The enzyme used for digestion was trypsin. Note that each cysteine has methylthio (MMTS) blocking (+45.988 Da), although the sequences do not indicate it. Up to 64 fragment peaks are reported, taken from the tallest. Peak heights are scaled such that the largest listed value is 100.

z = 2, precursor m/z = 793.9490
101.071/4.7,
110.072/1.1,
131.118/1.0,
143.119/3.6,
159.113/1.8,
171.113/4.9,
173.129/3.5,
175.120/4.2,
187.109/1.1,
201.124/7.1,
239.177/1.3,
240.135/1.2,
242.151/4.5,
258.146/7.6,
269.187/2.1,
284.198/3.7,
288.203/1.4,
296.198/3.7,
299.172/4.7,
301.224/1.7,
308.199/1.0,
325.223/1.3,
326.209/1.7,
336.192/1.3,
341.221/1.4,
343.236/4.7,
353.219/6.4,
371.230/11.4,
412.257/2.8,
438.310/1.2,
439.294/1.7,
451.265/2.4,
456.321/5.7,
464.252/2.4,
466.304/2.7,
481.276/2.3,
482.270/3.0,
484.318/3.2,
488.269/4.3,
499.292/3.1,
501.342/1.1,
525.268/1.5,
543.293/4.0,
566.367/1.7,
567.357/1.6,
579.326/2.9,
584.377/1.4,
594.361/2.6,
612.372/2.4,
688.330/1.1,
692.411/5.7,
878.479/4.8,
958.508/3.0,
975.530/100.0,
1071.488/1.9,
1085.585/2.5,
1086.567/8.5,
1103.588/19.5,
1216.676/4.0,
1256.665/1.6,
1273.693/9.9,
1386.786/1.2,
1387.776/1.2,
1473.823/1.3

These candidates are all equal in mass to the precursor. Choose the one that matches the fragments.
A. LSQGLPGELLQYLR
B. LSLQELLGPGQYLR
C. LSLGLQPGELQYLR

C, that is, LSLGLQPGELQYLR.

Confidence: near certain
Peak annotations:
975.530  y8
1103.588  y9
371.230  b4
1273.693  y11
1086.567  y9-17
258.146  internal-SLG
201.124  b2
353.219  b4-18
692.411  y5
456.321  a5
171.113  internal-LG
878.479  y7
101.071  Imm-Q
299.172  internal-GLQ
343.236  a4
242.151  internal-LQ
488.269  y8^2
175.120  y1
543.293  y9-18^2
1216.676  y10
284.198  internal-LGL
296.198  b3-18
143.119  internal-LG-28
173.129  a2
484.318  b5
958.508  y8-17
579.326  y4
412.257  internal-LGLQ
466.304  b5-18
594.361  b6-18
1085.585  y9-18
612.372  b6
451.265  y3
1256.665  y11-17
525.268  internal-PGELQ
584.377  a6
288.203  y2
1473.823  y13
240.135  internal-SLG-18
1386.786  y12
688.330  internal-PGELQY